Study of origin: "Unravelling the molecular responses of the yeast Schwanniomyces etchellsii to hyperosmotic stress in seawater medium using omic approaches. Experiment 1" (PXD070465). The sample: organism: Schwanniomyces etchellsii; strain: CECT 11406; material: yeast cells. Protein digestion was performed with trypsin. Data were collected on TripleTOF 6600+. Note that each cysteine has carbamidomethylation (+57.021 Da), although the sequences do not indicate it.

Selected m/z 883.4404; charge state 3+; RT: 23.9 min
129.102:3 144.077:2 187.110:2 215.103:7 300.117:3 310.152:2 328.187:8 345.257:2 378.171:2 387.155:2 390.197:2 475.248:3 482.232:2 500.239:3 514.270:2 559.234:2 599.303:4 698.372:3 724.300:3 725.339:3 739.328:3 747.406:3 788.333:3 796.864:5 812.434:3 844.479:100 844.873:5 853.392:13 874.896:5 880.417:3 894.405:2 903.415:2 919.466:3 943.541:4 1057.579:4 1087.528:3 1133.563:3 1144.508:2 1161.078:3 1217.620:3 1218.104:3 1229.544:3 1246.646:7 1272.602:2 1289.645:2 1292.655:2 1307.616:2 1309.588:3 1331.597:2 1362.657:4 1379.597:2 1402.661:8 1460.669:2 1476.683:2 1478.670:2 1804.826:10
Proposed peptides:
* DVLFTHKYEIDDDNVPSDSIVVK (confidence 90%)
Modifications: none
Molecular formula: C118H182N28O41
Calculated mass: 2647.3017 Da
Error: -0.9 ppm
Matched intensity: 70%
Bond coverage: 9 of 22
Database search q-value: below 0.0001
Measured neutral mass: 2647.299 Da
Fragment matches: 844.479 is y8, 853.392 is b14++, 1804.826 is b15, 328.187 is b3, 1402.661 is y13, 215.103 is b2, 1246.646 is b10, 844.873 is b14-NH3++, 599.303 is internal-PSDSIV, 943.541 is y9, 1057.579 is y10, 129.102 is y1-H2O, 1161.078 is y20++, 1217.620 is y21++, 1133.563 is b9, 300.117 is internal-PSD, 475.248 is b4, 1087.528 is y19++, 187.110 is a2, 1476.683 is b12, 894.405 is b15-NH3++